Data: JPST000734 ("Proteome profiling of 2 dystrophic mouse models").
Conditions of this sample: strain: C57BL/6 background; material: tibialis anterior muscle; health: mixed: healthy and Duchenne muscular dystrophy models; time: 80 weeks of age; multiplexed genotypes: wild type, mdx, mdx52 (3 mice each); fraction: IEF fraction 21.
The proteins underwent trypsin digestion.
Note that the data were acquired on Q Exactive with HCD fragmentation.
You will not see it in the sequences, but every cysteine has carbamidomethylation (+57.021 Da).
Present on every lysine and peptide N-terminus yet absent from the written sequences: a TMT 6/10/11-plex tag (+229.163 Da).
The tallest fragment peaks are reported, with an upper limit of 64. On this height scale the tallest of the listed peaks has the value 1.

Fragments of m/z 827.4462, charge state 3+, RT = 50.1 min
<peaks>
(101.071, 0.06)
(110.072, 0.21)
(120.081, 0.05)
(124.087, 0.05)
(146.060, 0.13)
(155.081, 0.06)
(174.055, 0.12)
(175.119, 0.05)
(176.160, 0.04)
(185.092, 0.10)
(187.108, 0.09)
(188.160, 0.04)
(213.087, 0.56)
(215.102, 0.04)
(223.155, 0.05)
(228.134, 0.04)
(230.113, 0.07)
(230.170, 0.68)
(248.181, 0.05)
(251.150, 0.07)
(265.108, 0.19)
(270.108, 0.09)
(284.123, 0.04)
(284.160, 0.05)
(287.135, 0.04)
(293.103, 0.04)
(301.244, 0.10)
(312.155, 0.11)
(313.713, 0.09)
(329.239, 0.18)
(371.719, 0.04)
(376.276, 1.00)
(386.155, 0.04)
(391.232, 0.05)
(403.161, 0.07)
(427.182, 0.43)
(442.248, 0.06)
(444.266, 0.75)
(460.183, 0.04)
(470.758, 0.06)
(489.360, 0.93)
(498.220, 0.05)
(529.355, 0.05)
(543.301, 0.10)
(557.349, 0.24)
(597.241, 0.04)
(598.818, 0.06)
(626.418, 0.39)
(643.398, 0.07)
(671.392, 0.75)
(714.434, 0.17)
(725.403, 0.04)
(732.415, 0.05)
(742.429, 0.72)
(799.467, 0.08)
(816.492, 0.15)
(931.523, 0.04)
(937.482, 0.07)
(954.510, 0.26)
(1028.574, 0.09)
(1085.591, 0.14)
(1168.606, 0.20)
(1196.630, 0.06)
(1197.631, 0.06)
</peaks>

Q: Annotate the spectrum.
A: {"101.071": "immonium Q", "110.072": "immonium H", "155.081": "int GP", "185.092": "int PD-CO", "187.108": "int DV-CO", "213.087": "int PD", "215.102": "int DV", "223.155": "int HL-CO", "228.134": "int IN", "230.170": "intact tag", "251.150": "int HL", "270.108": "int GPD", "284.123": "int APD", "301.244": "a1", "312.155": "int PDV", "313.713": "y3^2", "329.239": "b1", "376.276": "y1", "403.161": "int PDW[Trp->Kynurenin]", "427.182": "int PDVD", "444.266": "b2", "460.183": "int GPDW[Trp->Kynurenin]", "489.360": "y2", "529.355": "a3", "543.301": "y7^2", "557.349": "b3", "598.818": "y8-NH3^2", "626.418": "y3", "643.398": "a4", "671.392": "b4", "714.434": "a5", "725.403": "b5-NH3", "742.429": "b5", "799.467": "y4-NH3", "816.492": "y4", "931.523": "y5", "937.482": "b7-NH3", "954.510": "b7", "1028.574": "y6", "1085.591": "y7", "1168.606": "b9", "1196.630": "y8-NH3", "1197.631": "y8-NH3 13C"}

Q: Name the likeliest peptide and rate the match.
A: VDINAPDVDVQGPDW[Trp->Kynurenin]HLK (90%)

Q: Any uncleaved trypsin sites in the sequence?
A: It has none.

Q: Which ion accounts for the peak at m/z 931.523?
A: Assignment for m/z 931.523: y5, i.e. the last 5 residues (DWHLK), charge 1+.